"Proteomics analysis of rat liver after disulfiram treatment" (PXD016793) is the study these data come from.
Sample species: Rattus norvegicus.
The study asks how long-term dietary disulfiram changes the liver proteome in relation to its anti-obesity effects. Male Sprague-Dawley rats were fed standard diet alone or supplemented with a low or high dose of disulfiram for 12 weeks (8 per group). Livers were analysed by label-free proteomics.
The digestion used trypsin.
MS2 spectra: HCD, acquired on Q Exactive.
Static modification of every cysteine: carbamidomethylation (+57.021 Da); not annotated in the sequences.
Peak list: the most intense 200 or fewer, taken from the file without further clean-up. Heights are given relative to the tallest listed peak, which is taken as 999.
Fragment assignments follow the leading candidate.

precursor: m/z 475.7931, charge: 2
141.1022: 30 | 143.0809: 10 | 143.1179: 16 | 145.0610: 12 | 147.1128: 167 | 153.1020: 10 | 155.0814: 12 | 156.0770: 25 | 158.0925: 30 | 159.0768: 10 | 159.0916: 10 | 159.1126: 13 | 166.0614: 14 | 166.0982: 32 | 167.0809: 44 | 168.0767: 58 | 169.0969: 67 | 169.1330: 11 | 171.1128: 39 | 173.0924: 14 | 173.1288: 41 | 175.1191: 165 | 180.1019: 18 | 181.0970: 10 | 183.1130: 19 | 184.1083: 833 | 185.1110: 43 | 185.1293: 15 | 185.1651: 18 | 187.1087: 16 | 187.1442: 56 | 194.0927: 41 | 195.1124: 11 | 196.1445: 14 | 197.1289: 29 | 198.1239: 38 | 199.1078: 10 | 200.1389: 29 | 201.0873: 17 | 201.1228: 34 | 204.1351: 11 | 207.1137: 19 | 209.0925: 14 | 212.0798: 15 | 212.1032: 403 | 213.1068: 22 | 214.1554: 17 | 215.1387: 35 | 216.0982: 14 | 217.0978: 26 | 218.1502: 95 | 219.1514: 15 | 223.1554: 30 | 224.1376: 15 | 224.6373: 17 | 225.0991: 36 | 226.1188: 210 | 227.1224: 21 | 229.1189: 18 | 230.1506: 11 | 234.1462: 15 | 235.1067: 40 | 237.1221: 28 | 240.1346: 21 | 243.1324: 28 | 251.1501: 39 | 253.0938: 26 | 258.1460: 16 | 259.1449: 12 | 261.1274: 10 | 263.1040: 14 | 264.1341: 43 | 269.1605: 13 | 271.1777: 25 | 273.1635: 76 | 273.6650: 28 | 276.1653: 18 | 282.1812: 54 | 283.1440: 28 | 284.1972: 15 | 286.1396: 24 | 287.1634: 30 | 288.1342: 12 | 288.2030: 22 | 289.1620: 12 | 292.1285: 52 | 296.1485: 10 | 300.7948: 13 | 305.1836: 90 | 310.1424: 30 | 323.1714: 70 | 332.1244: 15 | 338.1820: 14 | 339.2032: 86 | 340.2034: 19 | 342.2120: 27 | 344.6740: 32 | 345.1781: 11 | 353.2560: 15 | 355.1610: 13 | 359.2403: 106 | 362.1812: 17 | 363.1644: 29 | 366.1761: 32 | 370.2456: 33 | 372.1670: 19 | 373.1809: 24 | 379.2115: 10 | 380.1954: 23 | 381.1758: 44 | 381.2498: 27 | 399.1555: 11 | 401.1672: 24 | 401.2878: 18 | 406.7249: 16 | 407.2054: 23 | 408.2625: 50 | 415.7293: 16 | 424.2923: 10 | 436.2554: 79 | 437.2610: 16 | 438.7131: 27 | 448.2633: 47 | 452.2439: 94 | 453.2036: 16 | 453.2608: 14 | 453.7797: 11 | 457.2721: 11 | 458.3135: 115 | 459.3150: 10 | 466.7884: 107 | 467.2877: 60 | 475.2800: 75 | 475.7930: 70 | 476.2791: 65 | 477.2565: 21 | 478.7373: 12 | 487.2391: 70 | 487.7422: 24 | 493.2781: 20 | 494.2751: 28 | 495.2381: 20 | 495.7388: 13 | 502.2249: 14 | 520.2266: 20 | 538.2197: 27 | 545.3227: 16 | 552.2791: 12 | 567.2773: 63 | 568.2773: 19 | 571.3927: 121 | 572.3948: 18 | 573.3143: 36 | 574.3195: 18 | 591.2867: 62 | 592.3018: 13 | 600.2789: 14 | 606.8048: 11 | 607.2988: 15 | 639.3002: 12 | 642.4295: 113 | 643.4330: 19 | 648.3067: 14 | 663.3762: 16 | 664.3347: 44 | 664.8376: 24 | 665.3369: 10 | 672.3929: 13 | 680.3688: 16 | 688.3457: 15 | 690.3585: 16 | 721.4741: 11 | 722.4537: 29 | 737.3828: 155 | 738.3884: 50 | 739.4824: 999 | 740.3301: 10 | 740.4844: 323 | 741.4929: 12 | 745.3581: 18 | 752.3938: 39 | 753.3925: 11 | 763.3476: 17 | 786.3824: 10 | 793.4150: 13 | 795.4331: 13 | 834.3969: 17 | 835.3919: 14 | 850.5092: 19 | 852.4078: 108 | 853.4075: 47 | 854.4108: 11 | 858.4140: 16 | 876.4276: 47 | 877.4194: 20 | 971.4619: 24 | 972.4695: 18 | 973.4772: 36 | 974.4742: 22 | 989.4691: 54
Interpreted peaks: 175.1191 [y1 +R], 288.2030 [y2 +L], 359.2403 [y3 +A], 458.3135 [y4 +V], 571.3927 [y5 +L], 642.4295 [y6 +A], 739.4824 [y7 +P], 370.2456 [y7^2], 212.1032 [b2 +QT(-h2o)], 380.1954 [b4 +PA], 493.2781 [b5 +L], 663.3762 [b7 +VA], 158.0925 [y1-17], 271.1777 [y2-17], 342.2120 [y3-17], 722.4537 [y7-17], 194.0927 [b2-18], 292.1285 [b3-17], 362.1812 [b4-18], 363.1644 [b4-17], 184.1083 [a2], 466.7884 [prec-18^2], 475.7930 [prec^2], 141.1022 [internal PA-28], 143.1179 [internal VA-28], 153.1020 [internal T(-h2o)P-28], 169.0969 [internal PA], 171.1128 [internal VA], 181.0970 [internal T(-h2o)P], 185.1293 [internal AL], 282.1812 [internal PAL], 284.1972 [internal ALV], 381.2498 [internal PALV], 185.1110 [a2+i], 213.1068 [b2+i], 459.3150 [y4+i], 467.2877 [prec-18^2+i], 572.3948 [y5+i], 643.4330 [y6+i], 740.4844 [y7+i], 741.4929 [y7+2i]
Putative peptide: QT(-h2o)PALVALR
Certainty: 85%
Next best: something else (prob. 15%)
Formula: C43H75N13O11
Error: +0.8 ppm
Bond coverage: 7 of 8
Source protein: 3-alpha-hydroxysteroid dehydrogenase (Akr1c9, P23457)
Protein's organism: Rattus norvegicus
Neutral mass: 949.572 Da